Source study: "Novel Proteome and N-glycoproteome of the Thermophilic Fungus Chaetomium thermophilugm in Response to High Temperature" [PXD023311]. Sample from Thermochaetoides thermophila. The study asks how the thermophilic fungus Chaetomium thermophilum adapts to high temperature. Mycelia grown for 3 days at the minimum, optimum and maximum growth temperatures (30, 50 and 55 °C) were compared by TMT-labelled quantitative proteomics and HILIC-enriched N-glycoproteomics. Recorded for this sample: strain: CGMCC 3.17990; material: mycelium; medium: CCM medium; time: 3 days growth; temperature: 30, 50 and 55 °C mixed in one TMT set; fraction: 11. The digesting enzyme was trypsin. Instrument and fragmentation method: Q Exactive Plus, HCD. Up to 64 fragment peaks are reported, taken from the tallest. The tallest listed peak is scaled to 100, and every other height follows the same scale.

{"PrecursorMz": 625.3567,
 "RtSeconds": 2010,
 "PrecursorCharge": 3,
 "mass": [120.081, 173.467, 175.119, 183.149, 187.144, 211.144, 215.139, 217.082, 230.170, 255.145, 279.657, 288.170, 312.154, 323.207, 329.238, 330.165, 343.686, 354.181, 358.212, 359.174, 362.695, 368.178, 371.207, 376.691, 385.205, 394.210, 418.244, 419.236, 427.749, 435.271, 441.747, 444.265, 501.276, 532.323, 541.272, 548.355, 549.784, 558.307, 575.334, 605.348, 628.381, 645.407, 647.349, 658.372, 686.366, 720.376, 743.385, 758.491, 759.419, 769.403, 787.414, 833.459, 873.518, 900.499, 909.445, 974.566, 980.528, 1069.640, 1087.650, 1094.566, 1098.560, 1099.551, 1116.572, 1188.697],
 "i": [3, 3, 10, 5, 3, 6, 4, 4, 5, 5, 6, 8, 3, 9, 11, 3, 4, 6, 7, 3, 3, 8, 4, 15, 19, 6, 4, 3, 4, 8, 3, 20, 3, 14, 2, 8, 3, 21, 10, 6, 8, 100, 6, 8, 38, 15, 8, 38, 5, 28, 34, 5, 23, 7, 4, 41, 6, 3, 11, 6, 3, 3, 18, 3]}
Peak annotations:
175.119: y(1)
435.271: y(3)
548.355: y(4)
645.407: y(5)
323.207: y(5)²⁺
758.491: y(6)
873.518: y(7)
974.566: y(8)
1087.650: y(9)
1188.697: y(10)
329.238: b(1)
444.265: b(2)
558.307: b(3)
686.366: b(4)
787.414: b(5)
900.499: b(6)
1116.572: b(8)
418.244: y(3)-NH3
628.381: y(5)-NH3
1069.640: y(9)-H2O
769.403: b(5)-H2O
1098.560: b(8)-H2O
1099.551: b(8)-NH3
658.372: a(4)
759.419: a(5)
183.149: IP-CO internal
187.144: TL-CO internal
211.144: IP internal
215.139: TL internal
217.082: TD internal
312.154: LTD-H2O internal
330.165: LTD internal
358.212: PLF internal
120.081: imm(F)
230.170: whole tag
Call: [TMT6plex]-VDNQTLTDIPLFLR
Assignment confidence: very strong
Mods: a TMT 6/10/11-plex tag on the N-terminus | Formula: C82[13C]4H141N20[15N]O25 | Calculated monoisotopic mass: 1873.0512 Da | Bond coverage: 12 of 13 | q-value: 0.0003 | Species: Chaetomium thermophilum | Precursor neutral mass: 1873.048 Da | Residues whose order the peaks leave open: F12-L13
Looks chimeric with: [TMT6plex]-LFDDLFPR (2+), giving y(3) 419.236, y(4) 532.323, b(3) 605.348, y(5) 647.349, b(4) 720.376, b(5) 833.459, y(7) 909.445, b(6) 980.528